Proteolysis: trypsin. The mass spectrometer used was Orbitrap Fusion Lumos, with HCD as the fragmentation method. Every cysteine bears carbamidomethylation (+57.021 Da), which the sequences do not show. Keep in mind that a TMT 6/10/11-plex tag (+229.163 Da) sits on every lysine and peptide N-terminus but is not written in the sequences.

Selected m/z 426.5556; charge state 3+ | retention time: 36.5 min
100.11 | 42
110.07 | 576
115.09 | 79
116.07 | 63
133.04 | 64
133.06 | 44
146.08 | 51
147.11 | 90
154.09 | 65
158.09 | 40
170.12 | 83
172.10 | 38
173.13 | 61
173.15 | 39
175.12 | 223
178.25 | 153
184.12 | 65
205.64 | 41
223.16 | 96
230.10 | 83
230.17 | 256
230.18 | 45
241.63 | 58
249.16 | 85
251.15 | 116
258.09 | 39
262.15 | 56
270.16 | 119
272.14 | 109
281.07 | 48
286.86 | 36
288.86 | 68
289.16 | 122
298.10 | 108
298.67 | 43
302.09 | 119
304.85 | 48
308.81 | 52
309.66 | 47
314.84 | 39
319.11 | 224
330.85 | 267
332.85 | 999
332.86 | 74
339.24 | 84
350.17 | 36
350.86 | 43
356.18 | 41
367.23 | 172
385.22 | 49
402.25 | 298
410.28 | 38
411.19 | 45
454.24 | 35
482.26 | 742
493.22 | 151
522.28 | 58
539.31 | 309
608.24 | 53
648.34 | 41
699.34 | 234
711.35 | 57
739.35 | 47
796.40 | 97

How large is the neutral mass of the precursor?
Result 1276.645 Da; calc: (m/z − 1.00728) × 3.

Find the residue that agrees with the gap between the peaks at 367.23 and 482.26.
The difference is 115.03, which corresponds to aspartate (D), residue mass 115.03.

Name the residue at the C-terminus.
Residue: arginine (R).

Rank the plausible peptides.
1. HDPCHLNR (99%)

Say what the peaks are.
b(2) at 482.26 | Imm-H at 110.07 | y(4) at 539.31 | y(3) at 402.25 | whole tag at 230.17 | y(5) at 699.34 | y(1) at 175.12 | b(1) at 367.23 | y(2) at 289.16 | y(4)²⁺ at 270.16 | internal HL at 251.15 | y(2)-NH3 at 272.14 | internal CH at 298.10 | y(6) at 796.40 | internal HL-CO at 223.16 | a(1) at 339.24 | internal PC-CO at 230.10 | b(1)²⁺ at 184.12 | Imm-C(cam) at 133.04 | b(2)²⁺ at 241.63 | y(4)-NH3 at 522.28 | a(4) at 711.35 | y(3)-NH3 at 385.22 | b(4) at 739.35 | internal CHL at 411.19 | y(1)-NH3 at 158.09 | internal PC at 258.09 | y(5)²⁺ at 350.17